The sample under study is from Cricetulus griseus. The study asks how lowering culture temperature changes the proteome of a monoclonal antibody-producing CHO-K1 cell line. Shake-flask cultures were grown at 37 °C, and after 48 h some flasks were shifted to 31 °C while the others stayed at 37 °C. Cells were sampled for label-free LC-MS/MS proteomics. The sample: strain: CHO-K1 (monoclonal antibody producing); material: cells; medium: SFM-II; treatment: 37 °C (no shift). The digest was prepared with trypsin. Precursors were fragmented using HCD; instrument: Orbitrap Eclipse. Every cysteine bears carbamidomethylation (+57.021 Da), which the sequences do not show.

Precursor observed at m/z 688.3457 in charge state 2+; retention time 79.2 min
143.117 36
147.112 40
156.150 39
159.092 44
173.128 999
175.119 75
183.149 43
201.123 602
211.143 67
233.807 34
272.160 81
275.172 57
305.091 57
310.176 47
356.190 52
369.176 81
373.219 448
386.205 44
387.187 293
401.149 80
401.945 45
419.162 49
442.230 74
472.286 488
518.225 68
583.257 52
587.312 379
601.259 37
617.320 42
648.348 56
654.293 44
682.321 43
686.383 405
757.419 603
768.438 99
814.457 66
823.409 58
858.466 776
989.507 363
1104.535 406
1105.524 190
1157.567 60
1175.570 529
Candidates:
1. SLADMTAVDVPTR: 99%
Formula: C57H98N16O21S
Calculated mass: 1374.6813 Da
Error: -3.2 ppm
Cleavages seen: 10 of 12
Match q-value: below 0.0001
Measured neutral mass: 1374.677 Da
Order not shown by the fragments: S1-L2, P11-T12
Ion assignments: 173.128: a2, 858.466: y8, 757.419: y7, 201.123: b2, 1175.570: y11, 472.286: y4, 373.219: y3, 1104.535: y10, 686.383: y6, 587.312: y5, 989.507: y9, 387.187: b4, 272.160: b3, 369.176: b4-H2O, 175.119: y1, 518.225: b5, 1157.567: y11-H2O, 356.190: y3-NH3, 419.162: internal-ADMT, 601.259: b6-H2O